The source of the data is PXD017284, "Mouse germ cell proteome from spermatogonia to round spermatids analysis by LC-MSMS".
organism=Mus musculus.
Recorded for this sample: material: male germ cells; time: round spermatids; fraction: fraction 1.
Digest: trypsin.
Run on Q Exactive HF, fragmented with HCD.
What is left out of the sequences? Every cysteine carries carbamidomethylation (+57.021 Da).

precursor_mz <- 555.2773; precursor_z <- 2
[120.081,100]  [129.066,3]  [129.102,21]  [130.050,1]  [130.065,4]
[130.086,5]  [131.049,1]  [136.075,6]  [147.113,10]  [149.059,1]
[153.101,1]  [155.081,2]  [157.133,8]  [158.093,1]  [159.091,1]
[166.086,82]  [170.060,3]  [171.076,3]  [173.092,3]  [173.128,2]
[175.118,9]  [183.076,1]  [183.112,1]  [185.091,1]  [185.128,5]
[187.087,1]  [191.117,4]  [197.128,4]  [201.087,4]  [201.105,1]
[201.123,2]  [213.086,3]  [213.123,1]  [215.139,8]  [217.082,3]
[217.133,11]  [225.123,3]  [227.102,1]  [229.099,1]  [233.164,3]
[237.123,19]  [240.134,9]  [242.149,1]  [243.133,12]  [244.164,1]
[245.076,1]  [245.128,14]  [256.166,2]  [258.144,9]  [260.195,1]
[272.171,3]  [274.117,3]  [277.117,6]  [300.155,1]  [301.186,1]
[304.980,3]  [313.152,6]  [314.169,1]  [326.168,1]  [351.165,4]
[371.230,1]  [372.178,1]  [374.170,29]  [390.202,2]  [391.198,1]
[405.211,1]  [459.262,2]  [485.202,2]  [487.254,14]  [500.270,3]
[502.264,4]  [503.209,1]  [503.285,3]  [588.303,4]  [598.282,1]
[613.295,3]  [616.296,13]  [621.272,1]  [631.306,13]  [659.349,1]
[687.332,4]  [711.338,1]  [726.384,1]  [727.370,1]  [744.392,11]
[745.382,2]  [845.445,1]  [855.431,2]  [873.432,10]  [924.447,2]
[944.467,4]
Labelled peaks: 166.086 is y1 +F, 237.123 is y2 +A, 258.144 is b2 +KE, 502.264 is b4 +PF, 631.306 is b5 +E, 744.392 is b6 +L, 873.432 is b7 +E, 944.467 is b8 +A, 240.134 is b2-H2O, 613.295 is b5-H2O, 726.384 is b6-H2O, 727.370 is b6-NH3, 173.092 is internal EA-CO, 183.076 is internal EA-H2O, 201.087 is internal EA, 215.139 is internal EL-CO, 217.133 is internal PF-CO, 225.123 is internal EL-H2O, 227.102 is internal EP, 243.133 is internal EL, 245.128 is internal PF, 277.117 is internal FE, 314.169 is internal LEA, 374.170 is internal EPF, 390.202 is internal FEL, 487.254 is internal PFEL, 503.209 is internal EPFE, 616.296 is internal PFELE, 687.332 is internal PFELEA, 120.081 is F immonium
Hits:
* KEPFELEAF - 99%
Modifications: none
Theoretical neutral mass: 1108.5441 Da
Error: -3.6 ppm
Matched intensity: 70%
Backbone bonds with an ion: 6 of 8
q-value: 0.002
Peptide ends: one end was not made by the enzyme